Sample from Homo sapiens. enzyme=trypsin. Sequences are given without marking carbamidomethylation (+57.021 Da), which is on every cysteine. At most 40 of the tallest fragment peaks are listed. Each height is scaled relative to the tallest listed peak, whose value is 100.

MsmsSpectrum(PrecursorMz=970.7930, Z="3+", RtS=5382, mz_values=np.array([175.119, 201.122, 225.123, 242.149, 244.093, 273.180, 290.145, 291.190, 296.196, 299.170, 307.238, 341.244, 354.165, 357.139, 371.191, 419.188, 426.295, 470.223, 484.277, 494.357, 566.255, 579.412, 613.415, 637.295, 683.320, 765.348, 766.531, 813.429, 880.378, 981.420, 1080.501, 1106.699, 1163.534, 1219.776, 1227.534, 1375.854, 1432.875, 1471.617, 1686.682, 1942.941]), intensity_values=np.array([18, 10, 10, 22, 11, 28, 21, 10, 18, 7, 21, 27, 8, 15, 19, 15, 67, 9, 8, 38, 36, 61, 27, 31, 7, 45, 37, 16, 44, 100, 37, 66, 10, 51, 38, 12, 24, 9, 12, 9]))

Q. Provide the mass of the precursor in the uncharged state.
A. Result 2909.357 Da; calc: (m/z − 1.00728) × 3.

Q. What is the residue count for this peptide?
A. 26 residues.

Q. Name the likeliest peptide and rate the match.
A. LQELESLIANLGTGDEM[Oxidation]VTDQAFEDR - 99%

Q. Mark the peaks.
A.
175.12: y1
201.12: internal SL
225.12: b2-NH3
242.15: b2
244.09: internal DQ
290.15: y2
299.17: internal IAN
354.17: b3-NH3
371.19: b3
419.19: y3
484.28: b4
566.26: y4
637.30: y5
683.32: b6-NH3
765.35: y6
813.43: b7
880.38: y7
981.42: y8
1080.50: y9
1163.53: y10-CH4SO
1227.53: y10
1471.62: y12
1686.68: y15